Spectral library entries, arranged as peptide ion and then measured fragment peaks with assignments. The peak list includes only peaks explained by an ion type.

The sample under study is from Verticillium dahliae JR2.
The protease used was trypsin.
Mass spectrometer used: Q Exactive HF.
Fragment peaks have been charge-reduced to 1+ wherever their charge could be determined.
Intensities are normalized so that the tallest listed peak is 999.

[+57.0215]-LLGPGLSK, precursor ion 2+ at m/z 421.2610
70.0660 89 Imm-P
84.0813 65 Imm-K-NH3
86.0971 401 Imm-L/I
129.1023 77 y(1)-H2O
143.1181 999 a(1)
147.1127 63 y(1)
171.1131 46 b(1)
212.1034 29 internal-GPG
234.1452 97 y(2)
256.2023 549 a(2)
284.1969 29 b(2)
325.1869 39 internal-LGPG
501.3018 73 y(5)
540.3160 26 y(6)-H2O
558.3251 425 y(6)
671.4094 183 y(7)
ID confidence: 85%